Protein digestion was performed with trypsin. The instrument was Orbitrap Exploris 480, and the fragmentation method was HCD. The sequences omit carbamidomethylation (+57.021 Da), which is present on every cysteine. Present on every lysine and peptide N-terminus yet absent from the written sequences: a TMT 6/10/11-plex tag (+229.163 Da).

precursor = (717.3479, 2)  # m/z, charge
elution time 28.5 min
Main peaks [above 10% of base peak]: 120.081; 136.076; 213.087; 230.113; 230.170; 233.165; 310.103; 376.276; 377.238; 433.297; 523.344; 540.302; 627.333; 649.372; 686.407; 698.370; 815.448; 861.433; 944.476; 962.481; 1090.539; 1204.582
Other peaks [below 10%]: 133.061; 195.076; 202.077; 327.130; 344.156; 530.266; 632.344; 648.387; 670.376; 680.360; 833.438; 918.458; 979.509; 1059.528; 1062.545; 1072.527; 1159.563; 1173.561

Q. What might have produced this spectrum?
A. FYSAYTQNPN
Probability: 0.99

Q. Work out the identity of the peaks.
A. 120.081: immonium F | 133.061: y1 | 136.076: immonium Y | 213.087: y2-NH3 | 230.113: y2 | 230.170: whole tag | 327.130: y3-NH3 | 344.156: y3 | 377.238: b1 | 540.302: b2 | 627.333: b3 | 670.376: a4 | 680.360: b4-H2O | 698.370: b4 | 833.438: a5 | 861.433: b5 | 944.476: b6-H2O | 962.481: b6 | 1062.545: a7 | 1072.527: b7-H2O | 1090.539: b7 | 1204.582: b8

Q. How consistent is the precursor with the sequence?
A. The deviation from the calculated m/z of 717.3486 is -0.9 ppm.